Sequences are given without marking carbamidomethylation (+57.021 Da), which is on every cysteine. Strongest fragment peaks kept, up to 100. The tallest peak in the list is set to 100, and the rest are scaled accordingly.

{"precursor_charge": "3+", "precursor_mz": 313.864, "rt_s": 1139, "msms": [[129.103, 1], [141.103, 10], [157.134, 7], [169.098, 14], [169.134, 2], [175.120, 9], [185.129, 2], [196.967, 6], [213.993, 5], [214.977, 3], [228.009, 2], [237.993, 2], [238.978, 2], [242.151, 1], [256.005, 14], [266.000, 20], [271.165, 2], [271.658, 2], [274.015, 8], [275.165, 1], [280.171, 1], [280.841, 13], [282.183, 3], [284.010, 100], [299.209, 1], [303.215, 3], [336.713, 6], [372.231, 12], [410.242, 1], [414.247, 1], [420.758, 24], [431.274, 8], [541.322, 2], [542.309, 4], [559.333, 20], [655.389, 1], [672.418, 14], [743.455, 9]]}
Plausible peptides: {"VPAIQQKR": "almost certain, 99%"}
Mods: none; Calculated mass: 938.5661 Da; Source protein: WASH complex subunit 3 (WASHC3, Q9Y3C0); Taxon: Homo sapiens; Observed mass: 938.570 Da; Residues whose order the peaks leave open: none
Fragment annotation: 420.758 (y7(2+)), 559.333 (y4), 672.418 (y5), 280.841 (y7(3+)), 372.231 (y6(2+)), 743.455 (y6), 175.120 (y1), 431.274 (y3), 336.713 (y5(2+)), 542.309 (y4-NH3), 282.183 (int PAI), 303.215 (y2), 541.322 (y4-H2O), 169.134 (a2), 271.658 (y4-NH3(2+)), 410.242 (int PAIQ), 655.389 (y5-NH3), 280.171 (y4(2+)), 414.247 (y3-NH3)

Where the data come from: The material is from Homo sapiens. The digest was prepared with trypsin. Note that fragmentation was by HCD.